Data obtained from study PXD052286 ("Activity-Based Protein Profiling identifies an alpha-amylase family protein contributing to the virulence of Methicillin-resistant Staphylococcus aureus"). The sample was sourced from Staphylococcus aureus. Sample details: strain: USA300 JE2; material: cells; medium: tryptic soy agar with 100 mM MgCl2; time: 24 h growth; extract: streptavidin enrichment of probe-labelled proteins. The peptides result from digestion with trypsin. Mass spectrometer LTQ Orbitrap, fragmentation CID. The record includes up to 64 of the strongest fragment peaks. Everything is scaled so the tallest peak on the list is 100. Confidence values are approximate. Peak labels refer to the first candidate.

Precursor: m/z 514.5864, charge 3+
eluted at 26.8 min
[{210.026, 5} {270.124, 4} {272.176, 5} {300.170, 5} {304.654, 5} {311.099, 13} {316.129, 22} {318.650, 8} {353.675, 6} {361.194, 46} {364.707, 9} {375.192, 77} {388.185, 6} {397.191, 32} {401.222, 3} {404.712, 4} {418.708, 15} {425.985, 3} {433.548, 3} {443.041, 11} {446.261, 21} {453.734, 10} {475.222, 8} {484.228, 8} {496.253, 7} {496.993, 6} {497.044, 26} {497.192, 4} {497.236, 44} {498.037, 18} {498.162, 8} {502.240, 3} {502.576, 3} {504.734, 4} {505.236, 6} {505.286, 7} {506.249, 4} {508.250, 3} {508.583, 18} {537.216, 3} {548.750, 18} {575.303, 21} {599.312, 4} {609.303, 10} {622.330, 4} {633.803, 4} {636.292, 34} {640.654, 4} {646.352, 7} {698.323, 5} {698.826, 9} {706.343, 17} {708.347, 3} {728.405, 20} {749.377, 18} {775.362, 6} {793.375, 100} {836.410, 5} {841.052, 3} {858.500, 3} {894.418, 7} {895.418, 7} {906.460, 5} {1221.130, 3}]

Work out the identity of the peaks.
[(446.261, "y4"), (575.303, "y5 +E"), (706.343, "y6 +M"), (353.675, "y6++"), (793.375, "y7 +S"), (397.191, "y7++"), (906.460, "y8 +I"), (453.734, "y8++"), (636.292, "b6"), (318.650, "b6++"), (749.377, "b7 +I"), (375.192, "b7++"), (836.410, "b8 +S"), (418.708, "b8++"), (484.228, "b9++ +M"), (548.750, "b10++ +E"), (633.803, "b12++ +GL"), (698.323, "b13++ +E"), (775.362, "y7-H2O"), (388.185, "y7-H2O++"), (475.222, "b9-H2O++"), (508.583, "prec-H2O+++")]

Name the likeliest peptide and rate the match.
GAHPC(+57.02)IISMEGLEK, probability 99%

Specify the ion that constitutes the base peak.
m/z 793.375 is assigned as y7, that is, the last 7 residues (SMEGLEK), charge 1+.

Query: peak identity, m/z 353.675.
The annotation at m/z 353.675 is y6++, which stands for the last 6 residues (MEGLEK), charge 2+.